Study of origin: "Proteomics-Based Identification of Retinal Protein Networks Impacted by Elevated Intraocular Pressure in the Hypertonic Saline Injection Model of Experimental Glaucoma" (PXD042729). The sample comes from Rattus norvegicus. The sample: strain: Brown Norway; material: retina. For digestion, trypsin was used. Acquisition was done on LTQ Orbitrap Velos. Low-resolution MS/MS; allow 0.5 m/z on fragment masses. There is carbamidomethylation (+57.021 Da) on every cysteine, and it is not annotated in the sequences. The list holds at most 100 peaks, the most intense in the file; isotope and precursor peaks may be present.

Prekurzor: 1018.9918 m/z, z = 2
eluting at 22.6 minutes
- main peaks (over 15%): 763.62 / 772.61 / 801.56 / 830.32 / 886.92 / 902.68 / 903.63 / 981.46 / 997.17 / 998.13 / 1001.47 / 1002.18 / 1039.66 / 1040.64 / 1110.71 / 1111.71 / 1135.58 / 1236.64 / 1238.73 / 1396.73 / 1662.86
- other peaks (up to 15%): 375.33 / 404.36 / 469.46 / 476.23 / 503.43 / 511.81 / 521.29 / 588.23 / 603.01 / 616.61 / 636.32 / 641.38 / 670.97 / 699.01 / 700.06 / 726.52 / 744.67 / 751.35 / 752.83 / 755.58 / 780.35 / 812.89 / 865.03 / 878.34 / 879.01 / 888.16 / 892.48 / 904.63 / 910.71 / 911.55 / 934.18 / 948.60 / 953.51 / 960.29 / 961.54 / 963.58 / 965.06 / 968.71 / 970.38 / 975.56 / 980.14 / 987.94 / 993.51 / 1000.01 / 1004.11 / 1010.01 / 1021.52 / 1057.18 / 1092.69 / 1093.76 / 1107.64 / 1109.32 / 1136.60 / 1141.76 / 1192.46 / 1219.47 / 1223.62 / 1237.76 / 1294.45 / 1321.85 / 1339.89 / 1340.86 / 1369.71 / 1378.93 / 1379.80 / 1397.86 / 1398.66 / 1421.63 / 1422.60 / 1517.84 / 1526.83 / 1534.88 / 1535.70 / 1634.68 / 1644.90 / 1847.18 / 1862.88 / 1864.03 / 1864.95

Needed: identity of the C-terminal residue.
That is arginine (R).

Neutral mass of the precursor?
With 1.00728 as the proton mass, (m/z − 1.00728) × 2 = 2035.969 Da.

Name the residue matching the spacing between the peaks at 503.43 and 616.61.
The spacing comes out at 113.18. That corresponds to leucine or isoleucine (L/I), residue mass 113.08.

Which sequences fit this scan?
TYNDFGTQAHTGQLQSIR
Probability: 99%
Could also be: none

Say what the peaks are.
y14++ (772.61), y14-H2O++ (763.62), y10+ (1110.71), y8+ (902.68), y9+ (1039.66), y7+ (801.56), y16++ (886.92), y13+ (1396.73), b10+ (1135.58), b9-NH3+ (981.46), y8+ isotope (903.63), y9+ isotope (1040.64), y10+ isotope (1111.71), b15+ (1662.86), y11+ (1238.73), b11+ (1236.64), y15++ (830.32), y10-H2O+ (1092.69), b11+ isotope (1237.76), b17+ (1862.88), parent-H2O++ (1010.01), y5+ (616.61), a10+ (1107.64), y13+ isotope (1397.86), y3+ (375.33), b15-H2O+ (1644.90), y4+ (503.43), y12-H2O+ (1321.85), y12+ (1339.89), b17+ isotope (1864.03), b14+ (1534.88), y13++ (699.01), y17++ (968.71), b14+ isotope (1535.70), y13-NH3+ (1379.80), b13+ (1421.63), y6-H2O+ (726.52), y6+ (744.67), b5+ (641.38), y14-NH3+ (1526.83), y12+ isotope (1340.86), b10+ isotope (1136.60), b14-NH3+ (1517.84), b4-H2O+ (476.23)

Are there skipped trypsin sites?
It has none.

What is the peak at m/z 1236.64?
m/z 1236.64: b11+, the first 11 residues (TYNDFGTQAHT), charge 1+.